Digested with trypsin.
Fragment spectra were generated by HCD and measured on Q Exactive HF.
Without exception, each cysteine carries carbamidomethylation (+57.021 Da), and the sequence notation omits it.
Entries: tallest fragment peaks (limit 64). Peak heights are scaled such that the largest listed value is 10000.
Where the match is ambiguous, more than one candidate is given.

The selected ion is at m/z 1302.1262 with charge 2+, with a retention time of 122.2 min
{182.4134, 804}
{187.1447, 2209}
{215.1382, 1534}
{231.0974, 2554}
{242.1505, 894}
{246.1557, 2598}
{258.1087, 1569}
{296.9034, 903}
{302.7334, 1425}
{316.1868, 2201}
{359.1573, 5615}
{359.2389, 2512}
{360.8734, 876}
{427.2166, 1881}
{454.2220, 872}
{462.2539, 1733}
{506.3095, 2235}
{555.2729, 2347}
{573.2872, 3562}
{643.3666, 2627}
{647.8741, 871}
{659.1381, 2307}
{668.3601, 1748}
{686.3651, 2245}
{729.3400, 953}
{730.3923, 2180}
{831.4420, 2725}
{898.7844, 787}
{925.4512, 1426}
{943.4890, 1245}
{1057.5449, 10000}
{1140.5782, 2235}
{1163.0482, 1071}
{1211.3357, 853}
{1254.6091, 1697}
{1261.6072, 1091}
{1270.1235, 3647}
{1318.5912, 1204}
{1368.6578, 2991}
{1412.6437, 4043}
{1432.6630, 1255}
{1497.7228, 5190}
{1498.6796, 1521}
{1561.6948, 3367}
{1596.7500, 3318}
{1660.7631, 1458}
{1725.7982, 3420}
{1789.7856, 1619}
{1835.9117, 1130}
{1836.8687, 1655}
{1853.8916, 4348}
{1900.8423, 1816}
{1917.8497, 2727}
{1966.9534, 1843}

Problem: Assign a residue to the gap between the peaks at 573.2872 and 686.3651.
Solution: Spacing 113.0779 -> leucine or isoleucine (L/I), residue mass 113.0841.

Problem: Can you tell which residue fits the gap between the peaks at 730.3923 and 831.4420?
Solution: The gap is 101.0497, which matches threonine (T), residue mass 101.0477.

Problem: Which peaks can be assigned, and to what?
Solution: [(246.1557, "y_2"), (359.2389, "y_3"), (506.3095, "y_4"), (643.3666, "y_5"), (730.3923, "y_6"), (831.4420, "y_7"), (1057.5449, "y_9"), (1432.6630, "y_12"), (1561.6948, "y_13"), (1660.7631, "y_14"), (1789.7856, "y_15"), (1917.8497, "y_16"), (215.1382, "b_2"), (316.1868, "b_3"), (573.2872, "b_5"), (686.3651, "b_6"), (943.4890, "b_8"), (1140.5782, "y_10-CH4SO"), (1368.6578, "y_12-CH4SO"), (1900.8423, "y_16-NH3"), (1966.9534, "y_17-CH4SO"), (427.2166, "b_4-H2O"), (555.2729, "b_5-H2O"), (668.3601, "b_6-H2O"), (925.4512, "b_8-H2O"), (187.1447, "a_2"), (1270.1235, "p-CH4SO++"), (231.0974, "int(TE)"), (242.1505, "int(QI)"), (258.1087, "int(EQ)"), (359.1573, "int(TEQ)")]

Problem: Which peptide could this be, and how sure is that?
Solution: TITEQIQEVENNM[Oxidation]PETSHFLAR
Est. probability: 99%
Other candidates: none found

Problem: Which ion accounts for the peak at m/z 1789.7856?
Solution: The peak at m/z 1789.7856 belongs to y_15, i.e. the last 15 residues (EVENNMPETSHFLAR), charge 1+.